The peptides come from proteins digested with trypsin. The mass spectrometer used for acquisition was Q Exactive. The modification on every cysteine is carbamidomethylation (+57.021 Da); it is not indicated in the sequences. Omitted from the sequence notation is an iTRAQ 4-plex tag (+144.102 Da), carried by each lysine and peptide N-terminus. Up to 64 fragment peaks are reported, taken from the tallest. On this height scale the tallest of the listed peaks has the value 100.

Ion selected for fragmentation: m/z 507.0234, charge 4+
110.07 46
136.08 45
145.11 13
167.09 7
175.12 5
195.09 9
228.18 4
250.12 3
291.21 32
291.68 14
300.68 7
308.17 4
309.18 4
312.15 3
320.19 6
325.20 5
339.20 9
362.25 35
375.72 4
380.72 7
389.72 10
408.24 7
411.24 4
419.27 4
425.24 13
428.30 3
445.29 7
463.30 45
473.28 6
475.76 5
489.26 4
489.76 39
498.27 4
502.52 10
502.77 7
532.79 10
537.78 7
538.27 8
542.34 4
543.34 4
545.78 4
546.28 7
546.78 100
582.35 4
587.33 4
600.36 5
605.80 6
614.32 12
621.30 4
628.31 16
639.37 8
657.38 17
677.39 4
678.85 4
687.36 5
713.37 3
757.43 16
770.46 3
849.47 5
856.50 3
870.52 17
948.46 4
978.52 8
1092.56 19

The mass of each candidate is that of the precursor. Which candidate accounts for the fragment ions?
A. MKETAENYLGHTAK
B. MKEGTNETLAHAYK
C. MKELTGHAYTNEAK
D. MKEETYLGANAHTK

It is A, MKETAENYLGHTAK.

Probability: 99%
Peak identities: 291.21: y1 +K | 362.25: y2 +A | 463.30: y3 +T | 600.36: y4 +H | 300.68: y4^2+ | 657.38: y5 +G | 770.46: y6 +L | 677.39: b3 +MKE | 339.20: b3^2+ | 389.72: b4^2+ +T | 849.47: b5 +A | 425.24: b5^2+ | 978.52: b6 +E | 489.76: b6^2+ | 1092.56: b7 +N | 546.78: b7^2+ | 628.31: b8^2+ +Y | 713.37: b10^2+ +LG | 445.29: y3-H2O | 582.35: y4-H2O | 291.68: y4-H2O^2+ | 639.37: y5-H2O | 320.19: y5-H2O^2+ | 380.72: b4-H2O^2+ | 537.78: b7-H2O^2+ | 538.27: b7-NH3^2+ | 502.52: precursor-H2O^4+ | 502.77: precursor-NH3^4+ | 167.09: int. GH-CO | 195.09: int. GH | 308.17: int. LGH | 110.07: Imm-H | 136.08: Imm-Y | 145.11: intact tag